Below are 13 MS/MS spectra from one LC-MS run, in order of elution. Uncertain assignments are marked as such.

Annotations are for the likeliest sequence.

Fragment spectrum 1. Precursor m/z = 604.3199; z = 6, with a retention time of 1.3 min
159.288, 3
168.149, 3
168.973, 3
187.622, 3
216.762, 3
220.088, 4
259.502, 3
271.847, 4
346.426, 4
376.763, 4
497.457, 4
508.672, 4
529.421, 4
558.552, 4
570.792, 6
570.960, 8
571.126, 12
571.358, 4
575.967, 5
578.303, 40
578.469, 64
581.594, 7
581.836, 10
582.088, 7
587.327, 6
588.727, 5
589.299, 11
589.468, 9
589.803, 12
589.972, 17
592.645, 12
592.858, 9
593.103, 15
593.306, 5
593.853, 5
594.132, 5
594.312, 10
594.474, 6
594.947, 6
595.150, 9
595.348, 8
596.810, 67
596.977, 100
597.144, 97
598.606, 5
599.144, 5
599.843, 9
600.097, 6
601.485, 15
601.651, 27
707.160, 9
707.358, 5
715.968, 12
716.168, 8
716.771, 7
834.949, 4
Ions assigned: nothing assigned
First choice: no confident match

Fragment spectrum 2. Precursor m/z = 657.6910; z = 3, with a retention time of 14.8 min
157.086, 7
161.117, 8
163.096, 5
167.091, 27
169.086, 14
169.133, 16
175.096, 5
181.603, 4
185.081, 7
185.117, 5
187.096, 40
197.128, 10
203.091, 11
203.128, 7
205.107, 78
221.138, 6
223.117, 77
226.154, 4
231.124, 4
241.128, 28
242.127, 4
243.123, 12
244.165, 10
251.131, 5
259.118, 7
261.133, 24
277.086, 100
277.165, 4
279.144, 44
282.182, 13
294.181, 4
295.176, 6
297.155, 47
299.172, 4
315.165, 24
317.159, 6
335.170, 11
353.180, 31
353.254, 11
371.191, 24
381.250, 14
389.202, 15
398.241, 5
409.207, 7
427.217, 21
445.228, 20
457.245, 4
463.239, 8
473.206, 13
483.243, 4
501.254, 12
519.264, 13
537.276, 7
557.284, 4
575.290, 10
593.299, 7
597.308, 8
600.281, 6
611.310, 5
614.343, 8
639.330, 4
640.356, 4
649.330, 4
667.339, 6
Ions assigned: nothing assigned
First choice: not identified

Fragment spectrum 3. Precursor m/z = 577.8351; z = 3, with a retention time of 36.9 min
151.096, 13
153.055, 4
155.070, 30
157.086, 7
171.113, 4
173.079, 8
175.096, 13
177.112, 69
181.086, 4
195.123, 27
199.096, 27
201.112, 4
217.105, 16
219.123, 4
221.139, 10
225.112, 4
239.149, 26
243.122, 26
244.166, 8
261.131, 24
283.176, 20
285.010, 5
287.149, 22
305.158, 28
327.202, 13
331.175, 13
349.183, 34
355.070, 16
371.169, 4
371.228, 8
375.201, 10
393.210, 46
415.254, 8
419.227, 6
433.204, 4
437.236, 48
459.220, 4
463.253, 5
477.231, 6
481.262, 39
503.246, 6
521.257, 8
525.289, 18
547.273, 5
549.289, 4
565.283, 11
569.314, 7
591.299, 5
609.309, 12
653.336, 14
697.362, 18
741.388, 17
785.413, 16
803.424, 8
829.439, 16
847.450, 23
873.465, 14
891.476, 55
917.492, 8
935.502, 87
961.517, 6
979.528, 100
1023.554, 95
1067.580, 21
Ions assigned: nothing assigned
First choice: none found

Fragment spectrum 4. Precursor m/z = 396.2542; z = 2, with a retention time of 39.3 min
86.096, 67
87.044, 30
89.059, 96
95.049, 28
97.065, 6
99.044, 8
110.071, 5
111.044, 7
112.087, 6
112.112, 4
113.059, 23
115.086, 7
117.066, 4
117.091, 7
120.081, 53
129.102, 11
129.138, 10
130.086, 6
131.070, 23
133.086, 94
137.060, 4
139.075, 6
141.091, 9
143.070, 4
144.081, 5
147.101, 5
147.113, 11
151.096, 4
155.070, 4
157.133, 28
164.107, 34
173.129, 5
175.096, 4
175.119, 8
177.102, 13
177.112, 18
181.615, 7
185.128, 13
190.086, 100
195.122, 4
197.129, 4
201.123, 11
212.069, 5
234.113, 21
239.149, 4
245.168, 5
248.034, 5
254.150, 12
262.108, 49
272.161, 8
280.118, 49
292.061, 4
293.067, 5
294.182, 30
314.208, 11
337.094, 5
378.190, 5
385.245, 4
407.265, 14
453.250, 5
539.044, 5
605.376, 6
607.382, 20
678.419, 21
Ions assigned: y1 +K (147.113), y2 +F (294.182), y3 +L (407.265), y5 +SL (607.382), y6 +A (678.419), b2 +LA (185.128), b3 +S (272.161), b4 +L (385.245), y1-18 (129.102), y1-17 (130.086), b3-18 (254.150), a2 (157.133), int(SLL) (314.208), immonium L/I (86.096), immonium F (120.081)
First choice: LASLLFK
Estimated confidence: 90%
Modifications: none
Chemical formula: C39H66N8O9
Bond coverage: 6 of 6
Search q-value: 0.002

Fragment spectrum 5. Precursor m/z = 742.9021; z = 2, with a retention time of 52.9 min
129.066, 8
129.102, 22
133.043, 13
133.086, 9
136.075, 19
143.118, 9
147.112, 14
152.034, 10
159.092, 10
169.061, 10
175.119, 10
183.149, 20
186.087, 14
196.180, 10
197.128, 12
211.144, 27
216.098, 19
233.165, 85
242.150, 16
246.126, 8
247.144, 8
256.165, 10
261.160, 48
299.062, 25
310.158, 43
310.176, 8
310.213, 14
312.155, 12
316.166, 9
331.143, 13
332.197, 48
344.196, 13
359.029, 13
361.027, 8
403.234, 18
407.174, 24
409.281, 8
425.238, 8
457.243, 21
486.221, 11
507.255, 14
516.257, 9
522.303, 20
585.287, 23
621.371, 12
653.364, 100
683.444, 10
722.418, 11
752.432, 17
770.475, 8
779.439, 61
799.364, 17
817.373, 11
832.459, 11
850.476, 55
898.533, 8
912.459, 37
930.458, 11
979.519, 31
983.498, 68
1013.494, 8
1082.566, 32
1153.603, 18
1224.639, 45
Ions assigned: nothing assigned
First choice: no confident match

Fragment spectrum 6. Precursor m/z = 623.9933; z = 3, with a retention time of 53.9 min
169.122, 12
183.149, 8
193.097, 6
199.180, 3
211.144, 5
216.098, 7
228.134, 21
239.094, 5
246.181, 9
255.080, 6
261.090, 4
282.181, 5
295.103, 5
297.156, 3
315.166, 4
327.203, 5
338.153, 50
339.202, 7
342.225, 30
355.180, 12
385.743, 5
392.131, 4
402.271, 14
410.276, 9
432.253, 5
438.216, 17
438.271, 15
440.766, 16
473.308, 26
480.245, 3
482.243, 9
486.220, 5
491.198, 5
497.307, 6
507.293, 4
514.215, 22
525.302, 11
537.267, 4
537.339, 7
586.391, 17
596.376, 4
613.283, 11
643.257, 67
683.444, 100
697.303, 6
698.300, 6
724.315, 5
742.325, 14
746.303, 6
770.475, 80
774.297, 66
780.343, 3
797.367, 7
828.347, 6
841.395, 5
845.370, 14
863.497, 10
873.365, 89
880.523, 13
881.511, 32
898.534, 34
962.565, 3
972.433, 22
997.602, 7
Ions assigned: nothing assigned
First choice: unknown

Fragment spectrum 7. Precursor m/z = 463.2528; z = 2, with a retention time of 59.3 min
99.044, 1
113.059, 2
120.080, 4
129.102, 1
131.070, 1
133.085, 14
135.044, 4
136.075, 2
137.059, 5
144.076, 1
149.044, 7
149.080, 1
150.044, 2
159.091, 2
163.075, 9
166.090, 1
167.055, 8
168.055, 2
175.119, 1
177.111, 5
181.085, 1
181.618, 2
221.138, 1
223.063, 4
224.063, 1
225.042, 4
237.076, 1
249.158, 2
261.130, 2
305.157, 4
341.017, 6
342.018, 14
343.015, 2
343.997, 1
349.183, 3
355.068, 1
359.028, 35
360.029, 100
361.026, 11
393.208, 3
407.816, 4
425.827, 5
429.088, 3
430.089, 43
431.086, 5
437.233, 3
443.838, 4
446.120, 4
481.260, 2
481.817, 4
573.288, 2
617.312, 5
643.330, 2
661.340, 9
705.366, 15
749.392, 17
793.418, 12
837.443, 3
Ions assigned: nothing assigned
First choice: not identified

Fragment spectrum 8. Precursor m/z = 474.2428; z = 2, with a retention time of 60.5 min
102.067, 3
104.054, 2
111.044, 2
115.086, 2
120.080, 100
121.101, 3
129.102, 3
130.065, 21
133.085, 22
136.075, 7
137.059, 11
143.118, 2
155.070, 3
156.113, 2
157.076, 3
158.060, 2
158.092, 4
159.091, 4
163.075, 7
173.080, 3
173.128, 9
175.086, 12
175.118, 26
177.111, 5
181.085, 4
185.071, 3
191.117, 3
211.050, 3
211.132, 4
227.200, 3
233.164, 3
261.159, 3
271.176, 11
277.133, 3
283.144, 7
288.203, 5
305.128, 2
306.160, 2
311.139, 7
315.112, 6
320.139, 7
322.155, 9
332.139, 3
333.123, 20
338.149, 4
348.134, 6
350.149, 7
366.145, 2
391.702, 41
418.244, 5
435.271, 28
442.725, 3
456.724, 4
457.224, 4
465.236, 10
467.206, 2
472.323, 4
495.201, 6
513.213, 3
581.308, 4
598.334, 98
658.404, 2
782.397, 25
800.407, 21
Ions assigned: nothing assigned
First choice: not identified

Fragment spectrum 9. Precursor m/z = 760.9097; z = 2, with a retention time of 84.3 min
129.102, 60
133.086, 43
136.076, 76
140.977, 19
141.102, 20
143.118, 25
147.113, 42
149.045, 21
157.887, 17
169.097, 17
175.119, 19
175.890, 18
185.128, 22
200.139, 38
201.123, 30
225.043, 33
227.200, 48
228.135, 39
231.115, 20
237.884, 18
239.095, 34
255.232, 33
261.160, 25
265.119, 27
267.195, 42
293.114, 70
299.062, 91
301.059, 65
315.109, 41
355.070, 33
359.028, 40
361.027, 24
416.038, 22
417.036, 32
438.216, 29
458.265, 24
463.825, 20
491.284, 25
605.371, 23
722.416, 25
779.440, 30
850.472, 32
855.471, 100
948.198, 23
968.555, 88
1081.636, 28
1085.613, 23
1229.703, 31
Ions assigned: y1 +R (175.119), y5 (605.371), y7 +SY (855.471), y8 +L (968.555), y9 +L (1081.636), b2 +YE (293.114), a2 (265.119), immonium Y (136.076)
First choice: YEFLLSYIGFLR
Estimated confidence: 90%
Modifications: none
Chemical formula: C76H109N15O18
Bond coverage: 6 of 11
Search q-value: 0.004

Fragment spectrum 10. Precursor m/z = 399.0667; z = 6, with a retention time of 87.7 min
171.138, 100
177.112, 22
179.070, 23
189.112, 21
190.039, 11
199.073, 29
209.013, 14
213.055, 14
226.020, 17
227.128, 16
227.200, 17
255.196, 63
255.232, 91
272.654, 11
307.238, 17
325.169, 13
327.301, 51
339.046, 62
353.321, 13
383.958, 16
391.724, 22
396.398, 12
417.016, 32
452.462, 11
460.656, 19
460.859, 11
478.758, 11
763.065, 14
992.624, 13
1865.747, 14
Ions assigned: nothing assigned
First choice: unidentified

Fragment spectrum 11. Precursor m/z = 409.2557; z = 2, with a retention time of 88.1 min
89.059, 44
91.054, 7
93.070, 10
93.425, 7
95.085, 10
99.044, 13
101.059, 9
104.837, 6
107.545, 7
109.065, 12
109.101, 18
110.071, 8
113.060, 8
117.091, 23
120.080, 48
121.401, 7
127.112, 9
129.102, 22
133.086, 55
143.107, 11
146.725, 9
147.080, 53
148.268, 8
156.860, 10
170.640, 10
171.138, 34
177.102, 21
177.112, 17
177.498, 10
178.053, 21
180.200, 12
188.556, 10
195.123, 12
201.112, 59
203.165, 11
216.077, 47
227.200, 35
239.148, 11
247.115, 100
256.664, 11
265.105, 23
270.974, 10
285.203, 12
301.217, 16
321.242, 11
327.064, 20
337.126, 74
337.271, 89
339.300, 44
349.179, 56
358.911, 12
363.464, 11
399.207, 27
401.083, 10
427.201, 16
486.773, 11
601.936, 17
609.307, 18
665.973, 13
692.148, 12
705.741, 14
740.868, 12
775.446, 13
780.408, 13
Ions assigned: nothing assigned
First choice: unassigned

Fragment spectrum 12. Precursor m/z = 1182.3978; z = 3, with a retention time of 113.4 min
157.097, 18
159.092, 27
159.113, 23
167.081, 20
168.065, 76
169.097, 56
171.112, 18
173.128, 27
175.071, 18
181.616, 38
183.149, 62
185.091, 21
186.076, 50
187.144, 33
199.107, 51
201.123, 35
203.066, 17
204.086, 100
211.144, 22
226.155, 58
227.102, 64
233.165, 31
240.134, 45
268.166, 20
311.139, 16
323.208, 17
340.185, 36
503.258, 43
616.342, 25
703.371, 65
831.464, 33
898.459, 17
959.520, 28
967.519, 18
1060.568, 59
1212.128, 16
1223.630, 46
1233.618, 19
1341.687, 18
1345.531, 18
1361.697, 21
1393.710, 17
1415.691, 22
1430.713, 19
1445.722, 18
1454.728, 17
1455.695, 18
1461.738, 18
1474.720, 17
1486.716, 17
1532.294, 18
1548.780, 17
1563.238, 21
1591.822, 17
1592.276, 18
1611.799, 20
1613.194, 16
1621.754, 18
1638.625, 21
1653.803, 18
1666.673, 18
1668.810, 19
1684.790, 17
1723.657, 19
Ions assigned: nothing assigned
First choice: no peptide assigned

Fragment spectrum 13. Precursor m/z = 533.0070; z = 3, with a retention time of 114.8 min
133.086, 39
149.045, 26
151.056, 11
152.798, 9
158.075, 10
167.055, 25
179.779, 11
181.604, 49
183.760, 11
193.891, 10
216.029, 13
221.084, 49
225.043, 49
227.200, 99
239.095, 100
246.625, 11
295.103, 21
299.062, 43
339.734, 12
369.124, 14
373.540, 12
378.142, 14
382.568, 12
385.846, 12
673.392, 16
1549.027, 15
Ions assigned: nothing assigned
First choice: no peptide assigned

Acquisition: The sample was obtained from Drosophila melanogaster. Sample details: material: ovary; extract: streptavidin-enriched biotinylated peptides. Protein digestion was performed with trypsin. Precursors were fragmented using HCD; instrument: Orbitrap Eclipse.